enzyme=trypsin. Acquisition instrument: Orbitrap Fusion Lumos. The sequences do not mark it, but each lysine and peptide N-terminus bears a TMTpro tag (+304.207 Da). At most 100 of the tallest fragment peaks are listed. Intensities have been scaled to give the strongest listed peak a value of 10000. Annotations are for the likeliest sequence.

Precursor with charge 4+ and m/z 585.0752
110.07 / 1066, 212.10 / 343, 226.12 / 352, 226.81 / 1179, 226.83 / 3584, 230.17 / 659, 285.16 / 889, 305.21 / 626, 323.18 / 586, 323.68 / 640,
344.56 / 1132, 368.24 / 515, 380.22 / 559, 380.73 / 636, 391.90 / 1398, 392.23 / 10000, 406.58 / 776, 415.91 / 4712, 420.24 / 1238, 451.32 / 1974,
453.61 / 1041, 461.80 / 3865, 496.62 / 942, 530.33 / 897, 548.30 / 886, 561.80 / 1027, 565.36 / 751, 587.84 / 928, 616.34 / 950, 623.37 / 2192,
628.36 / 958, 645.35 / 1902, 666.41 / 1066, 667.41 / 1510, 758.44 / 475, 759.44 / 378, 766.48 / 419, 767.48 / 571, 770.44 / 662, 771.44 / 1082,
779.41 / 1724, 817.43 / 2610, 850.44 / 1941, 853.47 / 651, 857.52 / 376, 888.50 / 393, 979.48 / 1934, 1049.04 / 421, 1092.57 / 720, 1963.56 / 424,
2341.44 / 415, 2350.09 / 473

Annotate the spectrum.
[(616.34, "y5"), (779.41, "y6 +Y"), (850.44, "y7 +A"), (979.48, "y8 +E"), (1092.57, "y9 +L"), (461.80, "b3^2 +KNA"), (530.33, "b4^2 +H"), (587.84, "b5^2 +D"), (392.23, "b5^3"), (623.37, "b6^2 +A"), (415.91, "b6^3"), (453.61, "b7^3 +L"), (496.62, "b8^3 +E"), (110.07, "immonium H"), (305.21, "intact tag")]

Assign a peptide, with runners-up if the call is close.
KNAHDALEAYQEAIR
ID confidence: very high

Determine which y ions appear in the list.
y5, y6, y7, y8 and y9.

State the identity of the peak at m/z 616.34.
The ion at m/z 616.34 is y5, corresponding to the last 5 residues (QEAIR), charge 1+.

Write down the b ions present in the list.
b3, b4, b5, b6, b7 and b8.

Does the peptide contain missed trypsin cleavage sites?
1 found, after K1.